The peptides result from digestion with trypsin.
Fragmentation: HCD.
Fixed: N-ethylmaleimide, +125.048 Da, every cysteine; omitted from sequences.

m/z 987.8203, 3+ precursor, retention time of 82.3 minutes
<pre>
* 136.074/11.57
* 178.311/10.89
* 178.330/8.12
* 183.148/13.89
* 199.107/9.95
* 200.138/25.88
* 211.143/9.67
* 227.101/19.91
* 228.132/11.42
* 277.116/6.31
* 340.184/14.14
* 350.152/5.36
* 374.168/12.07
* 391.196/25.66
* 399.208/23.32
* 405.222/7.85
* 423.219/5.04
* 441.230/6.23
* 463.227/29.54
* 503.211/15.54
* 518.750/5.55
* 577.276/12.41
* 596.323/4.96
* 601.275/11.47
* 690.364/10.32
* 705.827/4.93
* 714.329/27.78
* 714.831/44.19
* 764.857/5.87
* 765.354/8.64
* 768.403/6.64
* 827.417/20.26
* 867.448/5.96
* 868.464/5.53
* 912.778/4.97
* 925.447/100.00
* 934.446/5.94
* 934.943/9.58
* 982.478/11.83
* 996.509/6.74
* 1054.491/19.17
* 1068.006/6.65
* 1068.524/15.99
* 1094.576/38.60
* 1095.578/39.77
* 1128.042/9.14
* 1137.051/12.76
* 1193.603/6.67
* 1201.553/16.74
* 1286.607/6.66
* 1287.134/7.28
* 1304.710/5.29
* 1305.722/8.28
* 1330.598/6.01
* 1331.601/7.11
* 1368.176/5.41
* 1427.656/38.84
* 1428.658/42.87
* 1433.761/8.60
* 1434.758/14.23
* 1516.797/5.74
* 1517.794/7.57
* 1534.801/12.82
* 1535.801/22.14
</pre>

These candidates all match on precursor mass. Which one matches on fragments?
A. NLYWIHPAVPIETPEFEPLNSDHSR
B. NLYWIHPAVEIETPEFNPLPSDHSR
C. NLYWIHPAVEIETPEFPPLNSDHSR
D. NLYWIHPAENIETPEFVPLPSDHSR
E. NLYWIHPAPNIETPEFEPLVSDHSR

The answer is NLYWIHPAVPIETPEFEPLNSDHSR, option A.

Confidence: 99%
Fragment matches: 399.208 (y3+); 601.275 (y5+); 925.447 (y8+); 463.227 (y8++); 1054.491 (y9+); 1201.553 (y10+); 1330.598 (y11+); 1427.656 (y12+); 714.329 (y12++); 764.857 (y13++); 934.446 (y16++); 1068.006 (y19++); 228.132 (b2+); 391.196 (b3+); 577.276 (b4+); 690.364 (b5+); 827.417 (b6+); 1094.576 (b9+); 596.323 (b10++); 1304.710 (b11+); 1433.761 (b12+); 1534.801 (b13+); 518.750 (y9-H2O++); 705.827 (y12-NH3++); 1128.042 (y20-NH3++); 374.168 (b3-NH3+); 1516.797 (b13-H2O+); 1517.794 (b13-NH3+); 200.138 (a2+); 183.148 (internal PI-CO); 199.107 (internal TP); 211.143 (internal PI); 227.101 (internal PE); 277.116 (internal EF); 340.184 (internal PIE); 350.152 (internal YW); 405.222 (internal HPAV); 441.230 (internal PIET); 503.211 (internal PEFE); 136.074 (immonium Y); 714.831 (y12++ iso1); 765.354 (y13++ iso1); 934.943 (y16++ iso1); 1095.578 (b9+ iso1); 1305.722 (b11+ iso1); 1331.601 (y11+ iso1); 1428.658 (y12+ iso1); 1434.758 (b12+ iso1); 1535.801 (b13+ iso1)